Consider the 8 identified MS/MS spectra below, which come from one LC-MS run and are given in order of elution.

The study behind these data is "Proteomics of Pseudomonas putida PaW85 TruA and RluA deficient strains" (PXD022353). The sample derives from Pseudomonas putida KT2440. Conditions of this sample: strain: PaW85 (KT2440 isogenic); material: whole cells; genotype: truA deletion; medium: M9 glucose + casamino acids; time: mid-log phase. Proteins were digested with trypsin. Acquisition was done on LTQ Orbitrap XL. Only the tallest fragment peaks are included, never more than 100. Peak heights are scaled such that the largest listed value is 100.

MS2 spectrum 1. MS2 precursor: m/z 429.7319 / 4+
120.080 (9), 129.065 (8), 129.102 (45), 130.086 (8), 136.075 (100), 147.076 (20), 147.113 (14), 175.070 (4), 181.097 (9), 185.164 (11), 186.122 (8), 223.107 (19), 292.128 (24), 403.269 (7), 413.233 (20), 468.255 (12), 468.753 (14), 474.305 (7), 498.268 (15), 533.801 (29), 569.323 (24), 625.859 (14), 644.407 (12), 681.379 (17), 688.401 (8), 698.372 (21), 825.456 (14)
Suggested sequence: SSYQLALQHDVAAGKK, 0.99
Formula: C75H122N22O24 | Calculated monoisotopic mass: 1714.9002 Da | Intensity explained: 80% | Bonds covered: 9 of 15 | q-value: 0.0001 | Protein match: Dehydrogenase (PP_1663, Q88MB1) | Position in protein: 129-144
Peak assignments: 129.065 (int. AG), 129.102 (y1-H2O), 130.086 (y1-NH3), 136.075 (Y immonium), 147.076 (a2), 147.113 (y1), 175.070 (b2), 186.122 (int. GK), 292.128 (int. YQ), 403.269 (y4), 413.233 (y8²⁺), 468.255 (y9-H2O²⁺), 468.753 (y9-NH3²⁺), 474.305 (y5), 533.801 (y10²⁺), 569.323 (y11²⁺), 625.859 (y12²⁺), 681.379 (y13-NH3²⁺), 688.401 (y7), 825.456 (y8)

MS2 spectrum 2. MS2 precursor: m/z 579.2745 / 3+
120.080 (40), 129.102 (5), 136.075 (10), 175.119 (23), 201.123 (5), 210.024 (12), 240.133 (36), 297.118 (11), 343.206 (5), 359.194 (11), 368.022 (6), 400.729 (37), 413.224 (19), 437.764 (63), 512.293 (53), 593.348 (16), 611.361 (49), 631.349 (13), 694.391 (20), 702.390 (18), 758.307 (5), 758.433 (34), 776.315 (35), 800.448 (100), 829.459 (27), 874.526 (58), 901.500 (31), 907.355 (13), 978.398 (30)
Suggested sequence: RSSDGEGSMAFVVTHR, 0.90
Formula: C71H114N24O25S | Calculated monoisotopic mass: 1734.8108 Da | Intensity explained: 44% | Bonds covered: 7 of 15 | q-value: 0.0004 | Protein match: Uncharacterized protein (PP_5467, A0A140FW16) | Position in protein: 229-244
Peak assignments: 120.080 (F immonium), 175.119 (y1), 201.123 (int. VT), 413.224 (y3), 512.293 (y4), 593.348 (y5-H2O), 611.361 (y5), 758.307 (b8-H2O), 758.433 (y6), 776.315 (b8), 829.459 (y7), 907.355 (b9), 978.398 (b10)

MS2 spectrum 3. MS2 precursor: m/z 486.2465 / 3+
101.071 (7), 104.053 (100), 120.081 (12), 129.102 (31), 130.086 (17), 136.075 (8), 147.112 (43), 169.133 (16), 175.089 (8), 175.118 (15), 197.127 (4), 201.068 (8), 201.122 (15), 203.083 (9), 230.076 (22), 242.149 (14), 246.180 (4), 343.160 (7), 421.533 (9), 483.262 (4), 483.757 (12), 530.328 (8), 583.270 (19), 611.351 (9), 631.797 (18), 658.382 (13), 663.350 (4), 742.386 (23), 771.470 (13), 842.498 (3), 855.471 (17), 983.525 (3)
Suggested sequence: MNDLQLMHEVVK, 0.99
Formula: C62H105N17O19S2 | Calculated monoisotopic mass: 1455.7214 Da | Intensity explained: 64% | Bonds covered: 7 of 11 | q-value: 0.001 | Protein match: 3'(2'),5'-bisphosphate nucleotidase CysQ (cysQ, A5VX40) | Position in protein: 1-12
Peak assignments: 101.071 (Q immonium), 104.053 (M immonium), 129.102 (y1-H2O), 130.086 (y1-NH3), 147.112 (y1), 230.076 (int. ND), 242.149 (int. LQ), 246.180 (y2), 343.160 (int. NDL), 483.262 (y8-H2O²⁺), 483.757 (y8-NH3²⁺), 611.351 (y5), 663.350 (y11²⁺), 742.386 (y6), 855.471 (y7), 983.525 (y8)

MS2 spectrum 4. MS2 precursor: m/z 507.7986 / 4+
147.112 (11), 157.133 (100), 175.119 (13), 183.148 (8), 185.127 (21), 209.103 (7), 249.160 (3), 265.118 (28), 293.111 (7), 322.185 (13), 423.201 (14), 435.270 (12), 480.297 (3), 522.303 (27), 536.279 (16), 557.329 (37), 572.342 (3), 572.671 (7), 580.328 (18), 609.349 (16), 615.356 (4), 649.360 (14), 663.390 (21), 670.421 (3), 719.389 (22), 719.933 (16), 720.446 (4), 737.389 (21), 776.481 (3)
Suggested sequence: AIEYLLKEQAAKLPELAK, 0.99
Formula: C94H158N22O27 | Calculated monoisotopic mass: 2027.1667 Da | Intensity explained: 64% | Bonds covered: 9 of 17 | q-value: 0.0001 | Protein match: Adenylosuccinate lyase (purB, Q88FR7) | Position in protein: 95-112
Peak assignments: 147.112 (y1), 157.133 (a2), 185.127 (b2), 265.118 (int. EY-CO), 293.111 (int. EY), 435.270 (y8²⁺), 480.297 (y13³⁺), 536.279 (b9-NH3²⁺), 557.329 (y5), 572.342 (y15³⁺), 580.328 (b10²⁺), 615.356 (y16³⁺), 663.390 (y12²⁺), 670.421 (y6), 719.933 (y13²⁺), 776.481 (y14²⁺)

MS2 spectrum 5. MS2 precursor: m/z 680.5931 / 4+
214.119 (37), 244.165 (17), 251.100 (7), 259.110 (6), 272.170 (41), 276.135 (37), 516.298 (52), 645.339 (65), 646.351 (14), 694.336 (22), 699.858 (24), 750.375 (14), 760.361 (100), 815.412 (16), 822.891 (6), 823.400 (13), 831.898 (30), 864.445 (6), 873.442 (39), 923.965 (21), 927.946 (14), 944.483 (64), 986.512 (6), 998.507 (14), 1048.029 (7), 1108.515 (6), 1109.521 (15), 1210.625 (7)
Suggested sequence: FQSYVVHVDRESNTLALDEMIPR, 0.90
Formula: C119H187N33O38S | Calculated monoisotopic mass: 2718.3435 Da | Intensity explained: 74% | Bonds covered: 10 of 22 | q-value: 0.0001 | Protein match: Flagellar brake protein YcgR (ycgR, Q88EQ6) | Position in protein: 45-67
Peak assignments: 251.100 (int. SY), 259.110 (b2-NH3), 272.170 (y2), 276.135 (b2), 516.298 (y4), 645.339 (y5), 760.361 (y6), 815.412 (y21³⁺), 822.891 (b14-H2O²⁺), 823.400 (b14-NH3²⁺), 831.898 (b14²⁺), 873.442 (y7), 923.965 (b16²⁺), 944.483 (y8), 998.507 (y17²⁺), 1048.029 (y18²⁺)

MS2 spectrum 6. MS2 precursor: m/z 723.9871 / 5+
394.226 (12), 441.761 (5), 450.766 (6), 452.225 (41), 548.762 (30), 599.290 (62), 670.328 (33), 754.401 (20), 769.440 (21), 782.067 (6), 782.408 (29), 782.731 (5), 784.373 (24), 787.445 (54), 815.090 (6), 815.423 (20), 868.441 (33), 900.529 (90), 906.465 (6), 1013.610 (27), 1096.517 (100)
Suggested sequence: LRVPYGTLLC[+57.0215]VSDKPLHSEIKLPGSANAFYNR, 0.90
Formula: C163H259N45O46S | Calculated monoisotopic mass: 3614.9032 Da | Intensity explained: 87% | Bonds covered: 10 of 31 | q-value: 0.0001 | Protein match: AMP nucleosidase (amn, Q88DP5) | Position in protein: 419-450
Peak assignments: 394.226 (b7²⁺), 441.761 (b8-H2O²⁺), 450.766 (b8²⁺), 452.225 (y3), 548.762 (y10²⁺), 599.290 (y4), 670.328 (y5), 769.440 (b7-H2O), 782.067 (y21³⁺), 784.373 (y6), 787.445 (b7), 815.090 (y22³⁺), 868.441 (y23³⁺), 900.529 (b8), 1013.610 (b9), 1096.517 (y10)

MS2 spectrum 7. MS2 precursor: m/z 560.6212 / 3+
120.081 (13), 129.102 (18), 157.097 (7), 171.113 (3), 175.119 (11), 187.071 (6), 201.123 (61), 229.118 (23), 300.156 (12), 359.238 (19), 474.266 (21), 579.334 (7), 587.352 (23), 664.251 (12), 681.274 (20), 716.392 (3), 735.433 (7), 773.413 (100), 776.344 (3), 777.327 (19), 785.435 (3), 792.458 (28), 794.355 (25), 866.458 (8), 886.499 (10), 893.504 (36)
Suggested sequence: QHWDNLLGELDLAR, 0.99
Formula: C74H114N22O23 | Calculated monoisotopic mass: 1678.8427 Da | Intensity explained: 75% | Bonds covered: 8 of 13 | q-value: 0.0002 | Protein match: Uncharacterized protein (PP_1717, Q88M57) | Position in protein: 9-22
Peak assignments: 171.113 (int. LG), 175.119 (y1), 187.071 (int. GE), 201.123 (int. LD-CO), 229.118 (int. LD), 300.156 (int. LGE), 359.238 (y3), 474.266 (y4), 587.352 (y5), 664.251 (b5-NH3), 681.274 (b5), 716.392 (y6), 773.413 (y7), 776.344 (b6-H2O), 777.327 (b6-NH3), 794.355 (b6), 886.499 (y8)

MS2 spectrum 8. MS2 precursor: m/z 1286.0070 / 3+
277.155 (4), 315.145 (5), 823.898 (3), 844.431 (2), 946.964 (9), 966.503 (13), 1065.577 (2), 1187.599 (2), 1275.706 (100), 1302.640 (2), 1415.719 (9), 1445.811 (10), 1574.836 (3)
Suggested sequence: VFPLSNWTELDIWQYIYLEGIPIVPLYFAAER, 0.90
Formula: C189H271N39O48 | Calculated monoisotopic mass: 3854.9964 Da | Intensity explained: 93% | Bonds covered: 9 of 31 | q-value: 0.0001 | Protein match: Sulfate adenylyltransferase subunit 2 (cysD, Q88NA9) | Position in protein: 182-213
Peak assignments: 277.155 (int. YI), 315.145 (int. WQ), 844.431 (b7), 966.503 (y8), 1065.577 (y9), 1187.599 (b10), 1275.706 (y11), 1302.640 (b11), 1415.719 (b12), 1445.811 (y13), 1574.836 (y14)